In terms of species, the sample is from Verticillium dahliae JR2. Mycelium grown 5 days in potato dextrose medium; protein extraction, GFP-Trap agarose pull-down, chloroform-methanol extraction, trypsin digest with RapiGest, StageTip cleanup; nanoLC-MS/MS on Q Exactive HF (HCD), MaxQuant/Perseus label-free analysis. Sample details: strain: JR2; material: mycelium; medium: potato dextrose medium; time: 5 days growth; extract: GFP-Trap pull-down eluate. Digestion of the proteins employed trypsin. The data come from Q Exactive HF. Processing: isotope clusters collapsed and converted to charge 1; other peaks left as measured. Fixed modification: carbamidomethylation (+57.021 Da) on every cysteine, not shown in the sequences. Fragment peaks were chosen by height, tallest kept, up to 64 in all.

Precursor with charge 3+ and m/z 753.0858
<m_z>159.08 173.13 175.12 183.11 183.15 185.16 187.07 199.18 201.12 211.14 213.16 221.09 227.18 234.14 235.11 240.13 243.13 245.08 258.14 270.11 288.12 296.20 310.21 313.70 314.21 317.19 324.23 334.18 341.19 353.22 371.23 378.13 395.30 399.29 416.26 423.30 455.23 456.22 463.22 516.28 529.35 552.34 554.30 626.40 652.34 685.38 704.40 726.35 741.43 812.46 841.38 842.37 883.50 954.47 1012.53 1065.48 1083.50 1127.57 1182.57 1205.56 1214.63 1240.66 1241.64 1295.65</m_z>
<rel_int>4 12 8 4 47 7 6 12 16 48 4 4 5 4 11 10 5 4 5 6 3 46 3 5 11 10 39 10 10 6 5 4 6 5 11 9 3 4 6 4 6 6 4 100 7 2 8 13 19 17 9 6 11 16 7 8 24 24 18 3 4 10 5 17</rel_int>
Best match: LSLIGYLEKIDEAADPLVAAR, 99%
Chemical formula: C102H169N25O32
Calculated monoisotopic mass: 2256.2365 Da
Error: -0.4 ppm
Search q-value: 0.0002
Source protein: CREG-like beta-barrel domain-containing protein (BJF96_g3752, A0A444S400)
Position in protein: 234-254
Organism: Verticillium dahliae
Order taken from the database: L1-S2, I4-K9, D11-E12
What each peak is:
y(6) 626.40
internal-PL 211.14
internal-PL-CO 183.15
b(3)-H2O 296.20
y(11) 1127.57
y(7) 741.43
y(8) 812.46
b(2) 201.12
internal-LI-CO 199.18
a(2) 173.13
y(9) 883.50
b(3) 314.21
y(4) 416.26
internal-EK-H2O 240.13
y(12) 1240.66
internal-IGY 334.18
y(3) 317.19
y(1) 175.12
internal-LV-CO 185.16
internal-LEK-H2O 353.22
y(5) 529.35
internal-AD 187.07
internal-GYLE 463.22
y(6)(2+) 313.70
internal-LE 243.13
internal-LI 227.18
internal-LEK 371.23
internal-EK 258.14
internal-GY 221.09
b(2)-H2O 183.11
internal-DE 245.08
internal-LV 213.16
internal-AD-CO 159.08
internal-PLV 310.21